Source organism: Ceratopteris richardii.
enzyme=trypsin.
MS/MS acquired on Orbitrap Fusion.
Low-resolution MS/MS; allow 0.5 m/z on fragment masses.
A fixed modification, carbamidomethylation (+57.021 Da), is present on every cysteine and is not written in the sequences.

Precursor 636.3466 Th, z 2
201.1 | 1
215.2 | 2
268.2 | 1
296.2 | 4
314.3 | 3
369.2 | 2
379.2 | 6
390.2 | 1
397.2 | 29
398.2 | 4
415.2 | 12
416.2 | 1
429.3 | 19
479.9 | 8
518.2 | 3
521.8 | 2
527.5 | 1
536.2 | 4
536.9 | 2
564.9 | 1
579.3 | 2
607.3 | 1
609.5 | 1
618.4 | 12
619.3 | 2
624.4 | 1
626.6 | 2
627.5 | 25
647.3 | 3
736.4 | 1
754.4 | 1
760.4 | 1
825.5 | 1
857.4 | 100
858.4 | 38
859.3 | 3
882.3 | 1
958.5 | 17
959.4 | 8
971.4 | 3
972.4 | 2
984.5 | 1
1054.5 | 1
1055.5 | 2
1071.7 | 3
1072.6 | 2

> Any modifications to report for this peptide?
The answer is no.

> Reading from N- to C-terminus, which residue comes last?
Lysine (K)

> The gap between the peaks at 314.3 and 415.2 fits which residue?
They sit 100.9 apart, and that matches threonine (T) (residue mass 101.0).

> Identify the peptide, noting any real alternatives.
1. EALTPLEQGSVK (firm)

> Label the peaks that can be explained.
| m/z | ion |
|---|---|
| 296.2 | b(3)-H2O |
| 314.3 | b(3) |
| 390.2 | y(4) |
| 397.2 | b(4)-H2O |
| 398.2 | b(4)-H2O iso1 |
| 415.2 | b(4) |
| 416.2 | b(4) iso1 |
| 429.3 | y(8)++ |
| 479.9 | y(9)++ |
| 518.2 | y(5) |
| 536.2 | y(10)++ |
| 627.5 | precursor-H2O++ |
| 647.3 | y(6) |
| 754.4 | b(7) |
| 857.4 | y(8) |
| 858.4 | y(8) iso1 |
| 958.5 | y(9) |
| 959.4 | y(9) iso1 |
| 1071.7 | y(10) |
| 1072.6 | y(10) iso1 |

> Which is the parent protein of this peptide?
Aminotransferase class I/classII large domain-containing protein (KP509_22G058700, A0A8T2S8H6), residues 189 to 200.

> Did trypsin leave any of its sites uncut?
It has none.

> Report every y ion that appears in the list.
y4, y5, y6, y8, y9 and y10.